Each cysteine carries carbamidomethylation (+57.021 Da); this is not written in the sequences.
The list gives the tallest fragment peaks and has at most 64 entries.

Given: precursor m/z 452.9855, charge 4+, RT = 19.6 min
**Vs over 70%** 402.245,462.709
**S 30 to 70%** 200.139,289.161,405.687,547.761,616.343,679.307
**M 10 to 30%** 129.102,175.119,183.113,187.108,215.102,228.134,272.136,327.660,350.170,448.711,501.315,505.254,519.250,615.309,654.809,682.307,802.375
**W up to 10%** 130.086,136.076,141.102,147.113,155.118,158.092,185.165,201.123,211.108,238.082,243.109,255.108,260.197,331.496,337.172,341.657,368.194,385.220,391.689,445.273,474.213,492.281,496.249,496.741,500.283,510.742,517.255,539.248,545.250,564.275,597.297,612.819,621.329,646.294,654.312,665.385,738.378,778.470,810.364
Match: GREMAHQNIGVDVLNR [0.99]
Modifications: none
Error: +1.0 ppm
Explained intensity: 69%
Bond coverage: 12 of 15
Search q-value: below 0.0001
Protein match: Translation initiation factor IF-3 (infC, B6EN33)
Taxon: Aliivibrio salmonicida
Assignments: {"y1-NH3": 158.092, "y1": 175.119, "VD-CO internal": 187.108, "NI-CO internal": 200.139, "VD internal": 215.102, "NI internal": 228.134, "QN internal": 243.109, "y2-NH3": 272.136, "y2": 289.161, "b6 2+": 341.657, "y3-NH3": 385.220, "y3": 402.245, "b7 2+": 405.687, "b8 2+": 462.709, "b4": 474.213, "y9 2+": 500.283, "y4": 501.315, "b9-NH3 2+": 510.742, "a5": 517.255, "b9 2+": 519.250, "b10-NH3 2+": 539.248, "b5": 545.250, "b10 2+": 547.761, "b11 2+": 597.297, "y5": 616.343, "b12-NH3 2+": 646.294, "a6": 654.312, "b12 2+": 654.809, "b6": 682.307, "b7": 810.364}

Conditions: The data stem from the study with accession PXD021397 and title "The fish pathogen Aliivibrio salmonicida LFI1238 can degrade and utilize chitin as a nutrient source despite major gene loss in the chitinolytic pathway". Organism of origin: Aliivibrio salmonicida LFI1238. Conditions of this sample: strain: LFI1238; medium: minimal medium with 1% beta-chitin as sole carbon source; time: mid-exponential phase. Protein digestion was performed with trypsin. Instrument: Q Exactive, HCD.